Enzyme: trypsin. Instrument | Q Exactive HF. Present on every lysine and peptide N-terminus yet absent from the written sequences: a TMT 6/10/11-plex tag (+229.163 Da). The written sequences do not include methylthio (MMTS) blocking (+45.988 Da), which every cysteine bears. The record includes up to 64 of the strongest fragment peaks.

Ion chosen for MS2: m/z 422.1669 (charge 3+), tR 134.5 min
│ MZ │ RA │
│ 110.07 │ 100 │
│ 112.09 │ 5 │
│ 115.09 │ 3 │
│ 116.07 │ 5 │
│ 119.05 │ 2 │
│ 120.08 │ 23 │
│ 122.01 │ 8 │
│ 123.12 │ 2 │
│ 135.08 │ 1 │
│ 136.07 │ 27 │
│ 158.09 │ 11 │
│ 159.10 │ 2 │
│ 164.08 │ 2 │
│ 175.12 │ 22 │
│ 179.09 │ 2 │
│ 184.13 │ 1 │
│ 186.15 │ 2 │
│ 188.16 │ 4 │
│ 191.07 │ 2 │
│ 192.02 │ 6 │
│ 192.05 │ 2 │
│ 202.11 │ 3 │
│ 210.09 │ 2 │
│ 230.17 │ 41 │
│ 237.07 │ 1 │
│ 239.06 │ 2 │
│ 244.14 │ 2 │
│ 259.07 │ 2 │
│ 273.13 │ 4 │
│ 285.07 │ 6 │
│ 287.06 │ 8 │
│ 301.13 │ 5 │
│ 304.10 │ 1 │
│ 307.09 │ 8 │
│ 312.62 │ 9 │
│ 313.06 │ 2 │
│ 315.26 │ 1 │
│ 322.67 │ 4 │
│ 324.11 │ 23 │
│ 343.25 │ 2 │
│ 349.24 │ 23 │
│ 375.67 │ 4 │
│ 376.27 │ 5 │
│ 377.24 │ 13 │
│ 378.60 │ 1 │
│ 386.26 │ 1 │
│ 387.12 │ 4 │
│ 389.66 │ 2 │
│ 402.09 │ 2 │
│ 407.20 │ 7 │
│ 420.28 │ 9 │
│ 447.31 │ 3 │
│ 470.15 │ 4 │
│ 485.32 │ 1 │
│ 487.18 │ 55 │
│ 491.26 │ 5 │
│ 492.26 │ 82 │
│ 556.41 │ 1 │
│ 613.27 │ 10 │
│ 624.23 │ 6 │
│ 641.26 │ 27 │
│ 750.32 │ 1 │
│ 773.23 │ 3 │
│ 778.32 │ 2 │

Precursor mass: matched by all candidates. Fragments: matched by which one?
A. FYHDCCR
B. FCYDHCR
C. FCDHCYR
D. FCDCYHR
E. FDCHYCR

Which one? E, FDCHYCR.

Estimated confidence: high
Peak assignments: y1 (175.12) | y2 (324.11) | y3 (487.18) | y4 (624.23) | y4^2 (312.62) | y5 (773.23) | y5^2 (387.12) | b1 (377.24) | b2 (492.26) | b3 (641.26) | b4 (778.32) | b4^2 (389.66) | y1-NH3 (158.09) | y2-NH3 (307.09) | y3-NH3 (470.15) | y5-NH3^2 (378.60) | a1 (349.24) | a3 (613.27) | a4 (750.32) | int. CH-CO (259.07) | int. HY-CO (273.13) | int. YC-CO (285.07) | int. CH (287.06) | int. HY (301.13) | int. YC (313.06) | int. DCH (402.09) | imm. H (110.07) | imm. R-NH3 (112.09) | imm. F (120.08) | imm. Y (136.07) | whole tag (230.17)